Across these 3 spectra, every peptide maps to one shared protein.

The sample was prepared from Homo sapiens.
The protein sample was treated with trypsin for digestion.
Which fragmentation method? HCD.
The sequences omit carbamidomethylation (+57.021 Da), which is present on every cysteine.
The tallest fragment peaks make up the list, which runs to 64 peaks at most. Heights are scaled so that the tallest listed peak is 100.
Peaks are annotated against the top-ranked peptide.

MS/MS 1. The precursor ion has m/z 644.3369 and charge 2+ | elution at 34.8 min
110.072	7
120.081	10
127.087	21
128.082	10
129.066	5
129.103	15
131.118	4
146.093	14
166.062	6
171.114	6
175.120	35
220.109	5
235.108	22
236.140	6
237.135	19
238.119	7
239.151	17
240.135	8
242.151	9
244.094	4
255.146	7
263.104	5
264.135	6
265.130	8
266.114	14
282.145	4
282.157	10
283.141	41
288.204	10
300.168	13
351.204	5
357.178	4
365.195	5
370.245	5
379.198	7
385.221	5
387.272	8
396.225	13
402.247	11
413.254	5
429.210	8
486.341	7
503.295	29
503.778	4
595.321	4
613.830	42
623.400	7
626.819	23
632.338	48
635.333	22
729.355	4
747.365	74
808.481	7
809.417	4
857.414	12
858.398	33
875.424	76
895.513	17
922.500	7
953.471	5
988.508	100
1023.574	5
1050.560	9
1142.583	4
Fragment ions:
m/z 175.12: y1
m/z 242.15: internal-LQ
m/z 244.09: internal-QD
m/z 282.16: b2-H2O
m/z 283.14: b2-NH3
m/z 288.20: y2
m/z 300.17: b2
m/z 357.18: internal-LQD
m/z 370.25: internal-KLQ
m/z 385.22: y3-NH3
m/z 396.23: b3-NH3
m/z 402.25: y3
m/z 413.25: b3
m/z 429.21: y7-H2O(2+)
m/z 503.30: y4
m/z 632.34: y5
m/z 635.33: prec-H2O(2+)
m/z 729.36: y6-H2O
m/z 747.37: y6
m/z 857.41: y7-H2O
m/z 858.40: y7-NH3
m/z 875.42: y7
m/z 988.51: y8
Best candidate: (+43.01)-QKLQDETNLR
Confidence: probable
Looks chimeric with: VHQLYETIQR, 2+, precursor 643.85. Ions: b2 237.14, b3 365.20, y6 809.42, y7 922.50, y8 1050.56

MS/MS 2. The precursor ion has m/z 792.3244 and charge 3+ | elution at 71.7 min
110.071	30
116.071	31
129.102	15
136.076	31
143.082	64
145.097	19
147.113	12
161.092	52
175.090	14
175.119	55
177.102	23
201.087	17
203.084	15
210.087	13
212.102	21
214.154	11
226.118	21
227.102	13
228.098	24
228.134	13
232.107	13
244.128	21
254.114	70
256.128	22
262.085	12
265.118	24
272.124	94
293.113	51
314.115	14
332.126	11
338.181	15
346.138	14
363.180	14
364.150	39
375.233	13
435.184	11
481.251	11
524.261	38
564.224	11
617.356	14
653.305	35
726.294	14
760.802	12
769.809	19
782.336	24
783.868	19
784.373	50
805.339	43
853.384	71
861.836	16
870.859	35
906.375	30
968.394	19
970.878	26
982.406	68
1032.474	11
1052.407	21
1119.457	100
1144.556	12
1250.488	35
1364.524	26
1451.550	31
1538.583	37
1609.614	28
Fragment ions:
m/z 110.07: imm H
m/z 116.07: a1
m/z 136.08: imm Y
m/z 175.12: y1
m/z 244.13: a2
m/z 254.11: b2-H2O
m/z 272.12: b2
m/z 314.12: internal-EAM-H2O
m/z 332.13: internal-EAM
m/z 338.18: y2
m/z 346.14: internal-YEA-H2O
m/z 364.15: internal-YEA
m/z 435.18: b3
m/z 524.26: y3
m/z 564.22: b4
m/z 653.31: y4
m/z 726.29: y11(2+)
m/z 760.80: y12-H2O(2+)
m/z 769.81: y12(2+)
m/z 782.34: y5
m/z 805.34: y13(2+)
m/z 853.38: y6
m/z 861.84: b15(2+)
m/z 870.86: y14(2+)
m/z 906.38: y15(2+)
Best candidate: (+42.01)-TQYEAMASSNMHEAEEWYR
Confidence: probable

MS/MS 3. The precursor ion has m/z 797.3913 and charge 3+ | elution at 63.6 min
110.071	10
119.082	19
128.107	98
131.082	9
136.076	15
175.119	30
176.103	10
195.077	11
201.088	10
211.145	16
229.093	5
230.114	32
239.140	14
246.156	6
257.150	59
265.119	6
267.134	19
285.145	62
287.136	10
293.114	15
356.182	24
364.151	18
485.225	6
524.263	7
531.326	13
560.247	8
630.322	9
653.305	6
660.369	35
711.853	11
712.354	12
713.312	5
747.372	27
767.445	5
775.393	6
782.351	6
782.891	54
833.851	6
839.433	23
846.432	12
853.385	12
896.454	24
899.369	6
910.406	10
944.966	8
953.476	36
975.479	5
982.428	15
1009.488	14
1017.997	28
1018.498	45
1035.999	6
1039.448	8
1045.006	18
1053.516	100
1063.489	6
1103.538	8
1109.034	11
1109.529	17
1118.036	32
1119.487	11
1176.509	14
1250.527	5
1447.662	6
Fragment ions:
m/z 128.11: a1
m/z 136.08: imm Y
m/z 175.12: y1
m/z 201.09: internal-EA
m/z 229.09: internal-NN
m/z 246.16: y2
m/z 257.15: a2
m/z 267.13: b2-H2O
m/z 285.15: b2
m/z 356.18: b3
m/z 485.23: b4
m/z 531.33: y5
m/z 630.32: y11(2+)
m/z 660.37: y6
m/z 711.85: y12(2+)
m/z 712.35: y12(2+) isotope
m/z 713.31: b6
m/z 747.37: y13(2+)
m/z 775.39: y7
m/z 782.89: y14(2+)
m/z 839.43: y15(2+)
m/z 846.43: y8
m/z 896.45: y16(2+)
m/z 944.97: y17-NH3(2+)
m/z 953.48: y17(2+)
m/z 975.48: y9
m/z 1009.49: y18-NH3(2+)
m/z 1018.00: y18(2+)
m/z 1018.50: y18(2+) isotope
m/z 1045.01: y19-NH3(2+)
m/z 1053.52: y19(2+)
m/z 1103.54: y10
m/z 1109.03: y20-H2O(2+)
m/z 1109.53: y20-NH3(2+)
m/z 1118.04: y20(2+)
Best candidate: (+42.01)-LEAENNLAAYRQEADEATLAR
Confidence: confident

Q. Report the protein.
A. Glial fibrillary acidic protein (GFAP, P14136).

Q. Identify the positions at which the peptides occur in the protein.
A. QKLQDETNLR (153-162), LEAENNLAAYRQEADEATLAR (163-183), TQYEAMASSNMHEAEEWYR (240-258).

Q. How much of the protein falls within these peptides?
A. Out of 432 residues, 50; that is 12%.